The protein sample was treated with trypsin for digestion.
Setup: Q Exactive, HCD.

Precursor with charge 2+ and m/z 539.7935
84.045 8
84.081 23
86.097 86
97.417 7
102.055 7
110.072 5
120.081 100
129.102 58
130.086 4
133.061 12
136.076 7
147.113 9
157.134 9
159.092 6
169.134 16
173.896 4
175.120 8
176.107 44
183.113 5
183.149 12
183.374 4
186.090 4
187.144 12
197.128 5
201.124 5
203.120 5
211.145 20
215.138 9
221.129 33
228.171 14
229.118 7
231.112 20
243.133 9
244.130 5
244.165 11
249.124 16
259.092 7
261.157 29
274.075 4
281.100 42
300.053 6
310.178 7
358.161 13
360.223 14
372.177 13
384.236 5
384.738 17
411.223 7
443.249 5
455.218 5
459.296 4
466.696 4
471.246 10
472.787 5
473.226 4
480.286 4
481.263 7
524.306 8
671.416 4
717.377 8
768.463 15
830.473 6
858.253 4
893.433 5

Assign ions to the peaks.
* 133.061 = y(1)
* 261.157 = y(2)
* 360.223 = y(3)
* 459.296 = y(4)
* 717.377 = y(6)
* 830.473 = y(7)
* 249.124 = b(2)
* 244.130 = y(2)-NH3
* 231.112 = b(2)-H2O
* 221.129 = a(2)
* 358.161 = int EEV
* 372.177 = int LEE
* 471.246 = int LEEV
* 473.226 = int TLEE
* 84.045 = immonium E-H2O
* 84.081 = immonium K-NH3
* 86.097 = immonium L/I
* 102.055 = immonium E
* 120.081 = immonium F

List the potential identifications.
FTLEEVVKN (99%)

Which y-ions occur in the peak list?
y1, y2, y3, y4, y6 and y7.

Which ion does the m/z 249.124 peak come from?
m/z 249.124 is due to b(2), that is, the first 2 residues (FT), charge 1+.

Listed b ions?
b2.